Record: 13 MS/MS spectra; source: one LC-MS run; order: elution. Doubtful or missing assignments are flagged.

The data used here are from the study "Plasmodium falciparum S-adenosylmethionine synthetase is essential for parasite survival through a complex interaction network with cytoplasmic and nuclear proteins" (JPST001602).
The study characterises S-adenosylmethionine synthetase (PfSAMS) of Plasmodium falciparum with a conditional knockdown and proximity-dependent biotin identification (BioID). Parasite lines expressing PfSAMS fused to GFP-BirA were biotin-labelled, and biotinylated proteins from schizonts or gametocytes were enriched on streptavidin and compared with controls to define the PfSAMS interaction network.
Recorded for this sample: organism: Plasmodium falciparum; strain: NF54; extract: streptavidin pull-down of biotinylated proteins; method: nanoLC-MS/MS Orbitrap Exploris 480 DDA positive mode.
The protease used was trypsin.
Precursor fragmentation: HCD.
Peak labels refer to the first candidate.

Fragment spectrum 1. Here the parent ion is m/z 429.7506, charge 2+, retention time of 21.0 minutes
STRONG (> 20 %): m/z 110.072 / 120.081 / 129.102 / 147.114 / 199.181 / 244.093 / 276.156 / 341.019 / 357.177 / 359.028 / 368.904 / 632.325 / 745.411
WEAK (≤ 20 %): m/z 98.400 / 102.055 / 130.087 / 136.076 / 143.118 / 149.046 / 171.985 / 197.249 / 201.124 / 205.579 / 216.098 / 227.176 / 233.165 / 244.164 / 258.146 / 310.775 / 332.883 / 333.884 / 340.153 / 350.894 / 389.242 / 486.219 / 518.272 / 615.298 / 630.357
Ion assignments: -
Match: no reliable match

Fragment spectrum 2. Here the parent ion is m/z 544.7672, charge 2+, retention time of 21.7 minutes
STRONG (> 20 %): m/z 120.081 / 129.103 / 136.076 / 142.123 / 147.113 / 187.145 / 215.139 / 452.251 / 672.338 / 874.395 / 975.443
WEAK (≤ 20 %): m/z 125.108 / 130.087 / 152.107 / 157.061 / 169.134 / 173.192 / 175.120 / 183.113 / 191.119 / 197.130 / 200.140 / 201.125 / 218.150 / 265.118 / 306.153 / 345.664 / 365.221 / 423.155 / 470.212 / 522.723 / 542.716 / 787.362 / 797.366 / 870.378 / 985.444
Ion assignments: imm F = 120.081, y_1-18 = 129.103, y_1-17 = 130.087, imm Y = 136.076, y_1 = 147.113, a_2 = 187.145, b_2-18 = 197.130, y_2-18 = 200.140, y_2-17 = 201.125, b_2 = 215.139, y_2 = 218.150, y_3 = 365.221, internal-SDGY = 423.155, y_4 = 452.251, y_6 = 672.338, y_7 = 787.362, y_8 = 874.395, y_9 = 975.443
Match: LTSDGYSFAK
Confidence: 99%
Chemical formula: C49H73N11O17 | Bond coverage: 8 of 9 | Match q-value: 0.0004

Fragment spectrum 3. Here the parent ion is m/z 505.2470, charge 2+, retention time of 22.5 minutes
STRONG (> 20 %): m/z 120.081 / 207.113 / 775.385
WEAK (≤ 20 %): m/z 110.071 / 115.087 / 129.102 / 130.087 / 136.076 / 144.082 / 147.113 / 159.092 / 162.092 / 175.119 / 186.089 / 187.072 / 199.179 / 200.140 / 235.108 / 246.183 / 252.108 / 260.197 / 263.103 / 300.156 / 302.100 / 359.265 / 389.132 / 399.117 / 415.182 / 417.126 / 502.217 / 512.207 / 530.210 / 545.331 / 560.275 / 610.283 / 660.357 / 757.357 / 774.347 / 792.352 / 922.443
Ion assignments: imm F = 120.081, y_1-18 = 129.102, y_1-17 = 130.087, y_1 = 147.113, internal-GE = 187.072, a_2 = 207.113, b_2 = 235.108, y_2 = 246.183, internal-FD = 263.103, internal-GEI = 300.156, internal-DGE = 302.100, y_3 = 359.265, internal-DGEI = 415.182, internal-DDGE = 417.126, y_5 = 545.331, y_6 = 660.357, y_7 = 775.385
Match: SFDDGEIVK
Confidence: 99%
Chemical formula: C44H68N10O17 | Bond coverage: 6 of 8 | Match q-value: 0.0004

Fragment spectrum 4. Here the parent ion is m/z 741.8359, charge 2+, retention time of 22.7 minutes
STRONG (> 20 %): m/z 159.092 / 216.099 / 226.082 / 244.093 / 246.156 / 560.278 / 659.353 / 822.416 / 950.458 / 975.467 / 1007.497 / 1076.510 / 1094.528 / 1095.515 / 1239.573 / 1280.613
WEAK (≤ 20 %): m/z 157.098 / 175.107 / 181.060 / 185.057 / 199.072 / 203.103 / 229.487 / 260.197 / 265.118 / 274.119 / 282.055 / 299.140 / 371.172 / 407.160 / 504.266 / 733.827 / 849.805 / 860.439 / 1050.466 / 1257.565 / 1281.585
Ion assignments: a_2 = 216.099, b_2-18 = 226.082, b_2 = 244.093, y_2 = 260.197, b_3 = 407.160, y_4 = 504.266, y_7 = 860.439, y_8 = 975.467, y_9 = 1076.510, y_10 = 1239.573
Match: NEYTDENIDEIK
Confidence: 99%
Chemical formula: C62H95N15O27 | Bond coverage: 6 of 11 | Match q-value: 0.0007

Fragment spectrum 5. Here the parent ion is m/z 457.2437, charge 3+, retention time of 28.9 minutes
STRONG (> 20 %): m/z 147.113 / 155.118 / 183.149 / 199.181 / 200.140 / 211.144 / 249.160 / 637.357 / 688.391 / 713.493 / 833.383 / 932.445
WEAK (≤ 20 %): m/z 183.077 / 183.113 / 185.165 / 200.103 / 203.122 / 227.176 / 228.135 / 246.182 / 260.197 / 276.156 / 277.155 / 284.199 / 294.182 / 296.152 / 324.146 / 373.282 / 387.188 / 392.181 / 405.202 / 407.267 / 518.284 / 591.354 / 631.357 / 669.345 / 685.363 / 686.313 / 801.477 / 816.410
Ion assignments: y_1 = 147.113, a_2 = 200.140, b_2 = 228.135, precursor(2+) = 685.363, y_6 = 686.313, y_7 = 833.383, y_8 = 932.445
Match: NIPLVFASHEDK
Confidence: 90%
Chemical formula: C62H96N16O19 | Bond coverage: 5 of 11 | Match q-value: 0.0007
Looks chimeric with: LIGLIEEK, 2+, precursor 457.78. Ions: b_2 = 227.176, y_2 = 276.156, b_3 = 284.199, y_4 = 518.284, y_6 = 688.391, y_7 = 801.477

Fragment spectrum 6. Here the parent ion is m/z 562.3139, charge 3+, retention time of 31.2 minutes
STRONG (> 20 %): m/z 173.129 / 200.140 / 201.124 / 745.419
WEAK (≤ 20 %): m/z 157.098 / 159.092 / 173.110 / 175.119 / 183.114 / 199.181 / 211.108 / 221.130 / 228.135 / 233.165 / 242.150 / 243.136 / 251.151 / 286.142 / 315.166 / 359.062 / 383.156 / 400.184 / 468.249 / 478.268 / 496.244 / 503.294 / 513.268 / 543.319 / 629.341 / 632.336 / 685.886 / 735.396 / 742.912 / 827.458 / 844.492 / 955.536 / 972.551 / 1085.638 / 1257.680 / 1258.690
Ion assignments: a_2 = 173.129, b_2-18 = 183.114, internal-LN-28 = 200.140, b_2 = 201.124, internal-LN = 228.135, internal-IQ = 242.150, internal-LE = 243.136, internal-LGD = 286.142, b_3 = 315.166, internal-NLGD = 400.184, b_5-17 = 468.249, y_8-17(2+) = 478.268, y_4 = 503.294, y_9(2+) = 543.319, y_11(2+) = 629.341, y_5 = 632.336, y_12(2+) = 685.886, y_13(2+) = 742.912, y_6 = 745.419, y_7-17 = 827.458, y_7 = 844.492, y_8 = 972.551, y_9 = 1085.638, y_11 = 1257.680, y_11 iso1 = 1258.690
Match: SLNLGDIQVLENNKK
Confidence: 99%
Chemical formula: C72H125N21O25 | Bond coverage: 9 of 14 | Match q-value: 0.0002

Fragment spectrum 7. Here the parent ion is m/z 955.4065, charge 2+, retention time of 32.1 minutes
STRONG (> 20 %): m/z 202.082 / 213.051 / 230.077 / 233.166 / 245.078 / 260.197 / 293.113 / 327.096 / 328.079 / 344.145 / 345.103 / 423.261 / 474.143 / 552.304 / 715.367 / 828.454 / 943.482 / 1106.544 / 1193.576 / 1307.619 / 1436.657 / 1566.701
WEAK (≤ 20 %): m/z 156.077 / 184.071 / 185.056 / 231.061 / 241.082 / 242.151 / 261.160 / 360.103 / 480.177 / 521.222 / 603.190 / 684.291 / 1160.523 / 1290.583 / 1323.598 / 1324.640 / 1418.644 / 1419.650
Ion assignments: a_2 = 202.082, b_2-17 = 213.051, b_2 = 230.077, internal-DD = 231.061, internal-DE = 245.078, y_2 = 260.197, internal-YE = 293.113, b_3-18 = 327.096, b_3-17 = 328.079, b_3 = 345.103, internal-DDE = 360.103, y_3 = 423.261, b_4 = 474.143, internal-NSYD = 480.177, internal-DLYE = 521.222, y_4 = 552.304, b_5 = 603.190, y_5 = 715.367, y_6 = 828.454, y_7 = 943.482, y_8 = 1106.544, y_9 = 1193.576, y_10-17 = 1290.583, y_10 = 1307.619, y_11-18 = 1418.644, y_11-18 iso1 = 1419.650, y_11 = 1436.657
Match: NDDEENSYDLYEYIK
Confidence: 99%
Chemical formula: C83H116N18O34 | Bond coverage: 12 of 14 | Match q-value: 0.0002

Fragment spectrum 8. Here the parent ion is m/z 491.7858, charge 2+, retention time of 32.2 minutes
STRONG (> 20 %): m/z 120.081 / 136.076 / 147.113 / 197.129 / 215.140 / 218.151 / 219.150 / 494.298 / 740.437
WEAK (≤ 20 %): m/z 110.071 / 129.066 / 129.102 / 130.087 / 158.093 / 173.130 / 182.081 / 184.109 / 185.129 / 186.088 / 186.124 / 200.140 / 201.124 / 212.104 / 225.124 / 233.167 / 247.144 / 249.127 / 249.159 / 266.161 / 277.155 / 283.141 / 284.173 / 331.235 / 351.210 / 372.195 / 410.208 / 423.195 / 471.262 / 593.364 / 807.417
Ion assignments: imm F = 120.081, y_1-18 = 129.102, y_1-17 = 130.087, imm Y = 136.076, y_1 = 147.113, internal-LA = 185.129, y_2-18 = 200.140, y_2-17 = 201.124, a_2 = 215.140, y_2 = 218.151, internal-FV-28 = 219.150, b_2-18 = 225.124, internal-FV = 247.144, internal-YL-28 = 249.159, internal-YL = 277.155, y_3 = 331.235, b_3-18 = 372.195, internal-FVY = 410.208, b_4-18 = 471.262, y_4 = 494.298, y_5 = 593.364, y_6 = 740.437
Match: EIFVYLAK
Confidence: 99%
Chemical formula: C49H75N9O12 | Bond coverage: 6 of 7 | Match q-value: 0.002

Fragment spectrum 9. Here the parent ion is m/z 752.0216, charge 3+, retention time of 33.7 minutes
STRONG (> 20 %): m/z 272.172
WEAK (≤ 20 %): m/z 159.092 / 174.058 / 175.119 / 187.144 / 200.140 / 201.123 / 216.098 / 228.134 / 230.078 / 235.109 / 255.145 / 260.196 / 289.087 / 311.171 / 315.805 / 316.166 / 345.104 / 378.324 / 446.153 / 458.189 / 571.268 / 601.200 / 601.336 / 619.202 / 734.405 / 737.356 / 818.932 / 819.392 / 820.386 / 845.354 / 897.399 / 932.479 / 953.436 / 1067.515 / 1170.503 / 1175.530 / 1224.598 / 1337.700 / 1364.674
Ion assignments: b_1 = 174.058, y_1 = 175.119, internal-NI-28 = 200.140, internal-NT = 216.098, internal-NI = 228.134, internal-DN = 230.078, y_2-17 = 255.145, y_2 = 272.172, b_2 = 289.087, internal-DDN = 345.104, internal-DDNT = 446.153, b_5-18 = 601.200, y_5 = 601.336, b_5 = 619.202, y_11 = 1224.598, y_12 = 1337.700
Match: [Acetyl]-MDDNTANIIGSHDNILTDPR
Confidence: 90%
Chemical formula: C92H148N28O36S | Bond coverage: 8 of 19 | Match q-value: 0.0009

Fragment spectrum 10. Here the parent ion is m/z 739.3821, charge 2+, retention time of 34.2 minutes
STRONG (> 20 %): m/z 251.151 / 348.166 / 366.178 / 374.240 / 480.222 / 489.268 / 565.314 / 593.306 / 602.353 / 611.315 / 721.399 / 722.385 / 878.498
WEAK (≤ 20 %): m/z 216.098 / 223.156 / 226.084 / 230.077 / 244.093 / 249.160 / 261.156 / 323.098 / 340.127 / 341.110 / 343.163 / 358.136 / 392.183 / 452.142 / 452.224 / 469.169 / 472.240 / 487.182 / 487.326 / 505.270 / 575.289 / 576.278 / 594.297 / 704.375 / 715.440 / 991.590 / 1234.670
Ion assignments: a_2 = 216.098, b_2-18 = 226.084, b_2 = 244.093, y_2 = 261.156, b_3-18 = 340.127, b_3-17 = 341.110, b_3 = 358.136, y_3 = 374.240, internal-YID = 392.183, b_4-18 = 469.169, b_4 = 487.182, y_4 = 487.326, internal-LYID = 505.270, y_5 = 602.353, y_6 = 715.440, y_7 = 878.498, y_8 = 991.590, y_10 = 1234.670
Match: ENNELYIDILNK
Confidence: 99%
Chemical formula: C65H104N16O23 | Bond coverage: 9 of 11 | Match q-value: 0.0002

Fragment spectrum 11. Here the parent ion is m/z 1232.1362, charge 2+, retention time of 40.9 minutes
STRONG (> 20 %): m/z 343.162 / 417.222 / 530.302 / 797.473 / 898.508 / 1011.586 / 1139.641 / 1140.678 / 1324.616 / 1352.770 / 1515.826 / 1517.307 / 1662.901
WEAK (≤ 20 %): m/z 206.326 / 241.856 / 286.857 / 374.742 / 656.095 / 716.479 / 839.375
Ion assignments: b_3 = 343.162, y_4 = 417.222, y_5 = 530.302, y_8 = 797.473, y_9 = 898.508, y_10 = 1011.586, y_11 = 1139.641, b_11 = 1324.616, y_13 = 1352.770, y_14 = 1515.826, y_15 = 1662.901
Match: ENVTEDIFYNVQLTPVAINAGR
Confidence: 90%
Chemical formula: C109H171N29O36 | Bond coverage: 10 of 21 | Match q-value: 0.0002

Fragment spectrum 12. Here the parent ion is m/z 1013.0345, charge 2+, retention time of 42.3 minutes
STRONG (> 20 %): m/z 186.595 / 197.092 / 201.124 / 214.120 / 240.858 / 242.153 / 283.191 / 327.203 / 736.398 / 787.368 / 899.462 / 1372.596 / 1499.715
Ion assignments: b_2-17 = 197.092, internal-IS = 201.124, b_2 = 214.120, b_3 = 327.203, y_6 = 736.398, y_7 = 899.462
Match: VNISLEDLELYYNNVVK
Confidence: 90%
Chemical formula: C92H145N21O30 | Bond coverage: 4 of 16 | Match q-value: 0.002

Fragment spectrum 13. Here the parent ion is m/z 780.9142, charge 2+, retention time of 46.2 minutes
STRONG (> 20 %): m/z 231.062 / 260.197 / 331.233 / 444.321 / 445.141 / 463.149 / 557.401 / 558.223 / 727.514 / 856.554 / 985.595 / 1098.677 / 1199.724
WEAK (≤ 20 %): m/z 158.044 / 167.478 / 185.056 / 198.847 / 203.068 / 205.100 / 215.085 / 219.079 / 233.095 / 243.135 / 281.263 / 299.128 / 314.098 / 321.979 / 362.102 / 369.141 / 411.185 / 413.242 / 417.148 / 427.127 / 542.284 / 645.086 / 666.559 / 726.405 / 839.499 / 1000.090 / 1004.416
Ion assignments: -
Match: no confident match